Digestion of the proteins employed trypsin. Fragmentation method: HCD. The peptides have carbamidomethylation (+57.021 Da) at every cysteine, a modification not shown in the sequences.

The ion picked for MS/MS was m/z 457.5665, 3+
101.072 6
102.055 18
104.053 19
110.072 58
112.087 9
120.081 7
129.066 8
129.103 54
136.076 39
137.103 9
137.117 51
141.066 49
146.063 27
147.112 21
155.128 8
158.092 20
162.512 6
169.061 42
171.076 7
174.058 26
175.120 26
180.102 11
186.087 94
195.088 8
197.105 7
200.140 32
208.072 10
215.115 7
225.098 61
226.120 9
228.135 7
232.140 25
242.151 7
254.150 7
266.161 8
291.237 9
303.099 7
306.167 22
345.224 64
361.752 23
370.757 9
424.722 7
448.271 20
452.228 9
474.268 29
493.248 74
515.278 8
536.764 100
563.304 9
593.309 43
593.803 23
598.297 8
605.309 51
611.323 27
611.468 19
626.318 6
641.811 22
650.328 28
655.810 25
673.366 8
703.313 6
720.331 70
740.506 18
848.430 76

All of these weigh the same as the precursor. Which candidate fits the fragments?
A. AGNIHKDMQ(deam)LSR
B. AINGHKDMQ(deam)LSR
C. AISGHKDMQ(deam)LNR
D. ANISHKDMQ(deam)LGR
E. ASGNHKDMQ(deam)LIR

Which one? D, ANISHKDMQ(deam)LGR.

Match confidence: 0.99
Annotation: 536.764 (y9++) | 186.087 (b2) | 848.430 (y7) | 493.248 (y8++) | 720.331 (y6) | 345.224 (y3) | 225.098 (int SH) | 110.072 (imm. H) | 605.309 (y5) | 593.309 (y10++) | 169.061 (b2-NH3) | 200.140 (int NI-CO) | 474.268 (y4) | 650.328 (y11++) | 175.120 (y1) | 232.140 (y2) | 641.811 (y11-NH3++) | 158.092 (a2) | 104.053 (imm. M) | 452.228 (int NISH) | 112.087 (imm. R-NH3) | 266.161 (int HK) | 424.722 (y7++) | 215.115 (y2-NH3) | 228.135 (int NI) | 197.105 (int SH-CO) | 703.313 (y6-NH3)